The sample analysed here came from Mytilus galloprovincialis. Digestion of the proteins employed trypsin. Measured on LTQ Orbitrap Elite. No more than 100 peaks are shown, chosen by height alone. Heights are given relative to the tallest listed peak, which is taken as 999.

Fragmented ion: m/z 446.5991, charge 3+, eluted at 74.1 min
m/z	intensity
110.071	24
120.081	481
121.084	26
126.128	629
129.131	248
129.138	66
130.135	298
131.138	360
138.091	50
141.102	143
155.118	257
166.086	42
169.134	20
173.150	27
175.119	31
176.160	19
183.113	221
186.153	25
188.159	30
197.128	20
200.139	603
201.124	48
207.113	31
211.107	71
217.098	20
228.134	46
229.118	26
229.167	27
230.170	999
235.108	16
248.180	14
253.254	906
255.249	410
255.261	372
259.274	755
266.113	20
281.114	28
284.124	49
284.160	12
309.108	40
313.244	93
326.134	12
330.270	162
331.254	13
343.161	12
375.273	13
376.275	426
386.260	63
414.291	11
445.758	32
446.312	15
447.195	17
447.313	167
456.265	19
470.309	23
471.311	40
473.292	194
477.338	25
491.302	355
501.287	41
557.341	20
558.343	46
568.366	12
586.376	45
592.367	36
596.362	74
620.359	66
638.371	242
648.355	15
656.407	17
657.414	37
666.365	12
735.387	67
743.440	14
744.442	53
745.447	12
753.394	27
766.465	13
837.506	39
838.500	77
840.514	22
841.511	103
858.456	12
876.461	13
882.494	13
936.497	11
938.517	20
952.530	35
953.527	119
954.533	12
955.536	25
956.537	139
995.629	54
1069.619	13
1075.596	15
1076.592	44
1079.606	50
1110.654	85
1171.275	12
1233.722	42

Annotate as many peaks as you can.
376.275,y1
491.302,y2
638.371,y3
995.629,y4
1110.654,y5
228.134,b2
343.161,b3
473.292,y2-H2O
620.359,y3-H2O
211.107,b2-NH3
326.134,b3-NH3
200.139,a2
586.376,internal-LDK(+229.16)
735.387,internal-DK(+229.16)FD
120.081,immonium F
230.170,cleaved tag
126.128,reporter ion
129.131,reporter ion
129.138,reporter ion
130.135,reporter ion
131.138,reporter ion
121.084,immonium F+i

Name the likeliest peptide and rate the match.
NLDK(+229.16)FDK(+229.16) (99%)